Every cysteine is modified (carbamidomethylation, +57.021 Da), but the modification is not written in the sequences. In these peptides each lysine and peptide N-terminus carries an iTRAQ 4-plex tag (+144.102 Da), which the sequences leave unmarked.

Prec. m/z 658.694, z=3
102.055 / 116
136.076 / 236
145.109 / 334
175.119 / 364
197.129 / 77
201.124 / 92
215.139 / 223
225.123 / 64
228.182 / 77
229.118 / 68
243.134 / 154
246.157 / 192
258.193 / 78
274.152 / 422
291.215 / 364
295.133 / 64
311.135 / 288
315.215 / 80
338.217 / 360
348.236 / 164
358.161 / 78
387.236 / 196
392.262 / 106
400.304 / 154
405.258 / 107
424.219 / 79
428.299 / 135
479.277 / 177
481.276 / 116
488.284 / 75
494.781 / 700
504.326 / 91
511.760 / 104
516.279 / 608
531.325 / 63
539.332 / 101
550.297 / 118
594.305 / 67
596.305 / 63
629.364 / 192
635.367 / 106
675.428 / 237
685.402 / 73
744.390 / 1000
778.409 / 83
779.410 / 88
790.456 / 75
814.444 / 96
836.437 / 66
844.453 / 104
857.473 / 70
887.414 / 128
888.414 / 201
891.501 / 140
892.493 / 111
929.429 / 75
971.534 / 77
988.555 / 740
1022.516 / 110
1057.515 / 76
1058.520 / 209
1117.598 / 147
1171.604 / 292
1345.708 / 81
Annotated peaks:
- 175.119: y1 +R
- 675.428: y4 +KVE
- 338.217: y4(2+)
- 790.456: y5 +D
- 891.501: y6 +T
- 988.555: y7 +P
- 494.781: y7(2+)
- 1117.598: y8 +E
- 1345.708: y10 +DI
- 274.152: b1 +E
- 387.236: b2 +I
- 516.279: b3 +E
- 629.364: b4 +I
- 744.390: b5 +D
- 857.473: b6 +I
- 971.534: y7-NH3
- 550.297: y8-H2O(2+)
- 246.157: a1
- 488.284: a3
- 201.124: int(ID-CO)
- 215.139: int(IE-CO)
- 225.123: int(IE-H2O)
- 229.118: int(ID)
- 243.134: int(IE)
- 358.161: int(EID)
- 685.402: int(PTDKV)
- 814.444: int(PTDKVE)
- 102.055: imm. E
- 145.109: intact tag
Best hit: EIEIDIEPTDKVER
Probability: 99%
Also possible: nothing close
Modifications: only the fixed ones | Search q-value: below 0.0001 | Protein's organism: Mus musculus | Neutral mass: 1973.060 Da | Order not shown by the fragments: K11-E13

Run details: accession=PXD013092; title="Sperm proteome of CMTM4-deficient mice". The sample material stems from Mus musculus. Sample conditions: material: sperm; itraq mix: Cmtm4 knockout and wild type. Proteins were proteolysed with trypsin. The instrument used was Q Exactive.